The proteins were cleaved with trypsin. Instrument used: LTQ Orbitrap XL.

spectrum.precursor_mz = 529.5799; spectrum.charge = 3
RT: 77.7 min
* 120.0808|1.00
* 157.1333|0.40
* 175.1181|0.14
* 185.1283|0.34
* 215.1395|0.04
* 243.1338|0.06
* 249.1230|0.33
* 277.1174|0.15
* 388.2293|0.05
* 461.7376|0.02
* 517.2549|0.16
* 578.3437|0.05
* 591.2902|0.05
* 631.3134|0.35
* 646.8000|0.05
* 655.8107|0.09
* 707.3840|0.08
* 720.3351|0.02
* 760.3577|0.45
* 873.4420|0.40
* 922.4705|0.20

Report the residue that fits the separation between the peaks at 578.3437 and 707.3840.
Measured gap 129.0403 versus residue mass 129.0426: a match to glutamate (E).

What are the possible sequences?
1) FEEMQSQEFQKR [0.99]

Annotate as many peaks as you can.
120.0808 [Imm-F], 175.1181 [y1], 249.1230 [a2], 277.1174 [b2], 461.7376 [y7^2], 517.2549 [y8-NH3^2], 578.3437 [y4], 591.2902 [y9^2], 646.8000 [y10-H2O^2], 655.8107 [y10^2], 707.3840 [y5], 720.3351 [y11^2], 922.4705 [y7]

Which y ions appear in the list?
y1, y4, y5, y7, y9, y10 and y11.

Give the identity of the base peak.
The signal at m/z 120.0808 is annotated Imm-F: the immonium ion of phenylalanine.

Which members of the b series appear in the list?
b2.

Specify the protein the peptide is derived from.
Energy-dependent translational throttle protein EttA (ettA, Q88Q24), residues 294 to 305.